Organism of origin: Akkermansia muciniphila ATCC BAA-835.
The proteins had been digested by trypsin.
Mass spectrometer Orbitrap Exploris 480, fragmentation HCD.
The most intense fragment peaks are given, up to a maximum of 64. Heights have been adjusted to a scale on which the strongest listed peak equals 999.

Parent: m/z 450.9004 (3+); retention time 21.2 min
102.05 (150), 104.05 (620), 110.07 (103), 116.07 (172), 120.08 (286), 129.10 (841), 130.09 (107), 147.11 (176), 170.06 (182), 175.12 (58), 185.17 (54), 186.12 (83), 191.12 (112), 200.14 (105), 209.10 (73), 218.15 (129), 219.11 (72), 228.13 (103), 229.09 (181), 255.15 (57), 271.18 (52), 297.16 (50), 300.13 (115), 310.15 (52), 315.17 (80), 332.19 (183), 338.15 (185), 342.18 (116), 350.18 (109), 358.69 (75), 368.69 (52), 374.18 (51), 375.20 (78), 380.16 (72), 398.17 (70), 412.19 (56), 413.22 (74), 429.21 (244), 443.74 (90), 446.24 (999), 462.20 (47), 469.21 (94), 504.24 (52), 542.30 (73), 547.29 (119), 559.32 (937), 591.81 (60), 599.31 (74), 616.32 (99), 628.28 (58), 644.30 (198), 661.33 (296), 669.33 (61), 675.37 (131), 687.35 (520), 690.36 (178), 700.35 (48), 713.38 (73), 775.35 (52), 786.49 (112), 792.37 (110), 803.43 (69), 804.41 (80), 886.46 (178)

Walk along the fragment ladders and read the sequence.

Since the precursor at m/z 450.9004 has charge 3+, its neutral mass is 1349.679 Da.

y-ion ladder, read starting at the C-terminus, from H2O plus a proton (19.018):
y1 147.11: +128.09 = K
y2 218.15: +71.04 = A
y3 332.19: +114.04 = N
y4 446.24: +114.05 = N
y5 559.32: +113.08 = L/I
y6 690.36: +131.04 = M
Last y ion to whole peptide (MH+): 660.33 = residues not identified by this step

b ions in order from the N-terminus, measured from a proton (1.007):
b2 200.14: +199.13 = a gap, perhaps A + K
b3 271.18: +71.04 = A
b5 547.29: +276.11 = a gap, perhaps E + F
b6 661.33: +114.04 = N
b7 792.37: +131.04 = M

These steps get as far as [199.13]A[276.11]NMLNNAK, leaving the gaps open. L = Leu or Ile.

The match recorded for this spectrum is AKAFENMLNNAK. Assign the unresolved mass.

The gap of 199.13 is AK, calculated 199.132.
The gap of 276.11 is FE, calculated 276.111.
Peptide mass: 1349.676 Da (calculated).

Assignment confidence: high, 99%
Interpreted peaks: 446.24: y4; 559.32: y5; 129.10: y1-H2O; 104.05: Imm-M; 661.33: b6; 120.08: Imm-F; 429.21: y4-NH3; 644.30: b6-NH3; 332.19: y3; 229.09: int(NN); 690.36: y6; 147.11: y1; 102.05: Imm-E; 218.15: y2; 547.29: b5; 342.18: int(LNN); 300.13: int(NNA); 191.12: int(AF-CO); 792.37: b7; 130.09: y1-NH3; 200.14: b2; 228.13: int(LN); 315.17: y3-NH3; 542.30: y5-NH3; 219.11: int(AF); 271.18: b3; 462.20: int(AFEN)